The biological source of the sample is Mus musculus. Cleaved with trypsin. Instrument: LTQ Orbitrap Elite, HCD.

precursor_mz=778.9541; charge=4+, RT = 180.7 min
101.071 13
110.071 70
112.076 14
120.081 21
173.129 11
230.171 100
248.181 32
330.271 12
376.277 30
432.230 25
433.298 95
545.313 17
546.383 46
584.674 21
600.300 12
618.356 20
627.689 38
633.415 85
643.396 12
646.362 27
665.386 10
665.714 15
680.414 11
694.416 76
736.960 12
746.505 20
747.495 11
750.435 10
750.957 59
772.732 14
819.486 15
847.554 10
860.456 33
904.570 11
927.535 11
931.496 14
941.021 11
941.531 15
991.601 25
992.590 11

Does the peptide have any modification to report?
Yes. Modification entry: a TMT 6/10/11-plex tag on the N-terminus, a TMT 6/10/11-plex tag on K9 and a TMT 6/10/11-plex tag on K23.

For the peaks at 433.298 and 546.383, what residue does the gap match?
A gap of 113.085 fits leucine or isoleucine (L/I), residue mass 113.084.

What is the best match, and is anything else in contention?
[TMT6plex]-SDLTVDAVK[TMT6plex]LHNELQSGTLSLGK[TMT6plex] (very high, 99%)

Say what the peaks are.
101.071 imm. Q; 110.071 imm. H; 230.171 tag ion; 376.277 y(1); 432.230 b(2); 433.298 y(2); 545.313 b(3); 546.383 y(3); 584.674 b(12)+++; 627.689 b(13)+++; 633.415 y(4); 643.396 internal DAVK[TMT6plex]; 646.362 b(4); 665.386 b(14)+++; 694.416 b(9)++; 746.505 y(5); 750.957 b(10)++; 819.486 b(11)++; 847.554 y(6); 860.456 b(6); 904.570 y(7); 931.496 b(7); 941.021 b(13)++; 941.531 b(13)++ iso1; 991.601 y(8)

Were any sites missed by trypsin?
1 altogether: after K9.

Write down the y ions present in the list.
y1, y2, y3, y4, y5, y6, y7 and y8.

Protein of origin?
RRP12-like protein (Rrp12, Q6P5B0), residues 49 to 71.

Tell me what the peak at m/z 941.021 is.
m/z 941.021, ion b(13)++, the first 13 residues (SDLTVDAVKLHNE), charge 2+.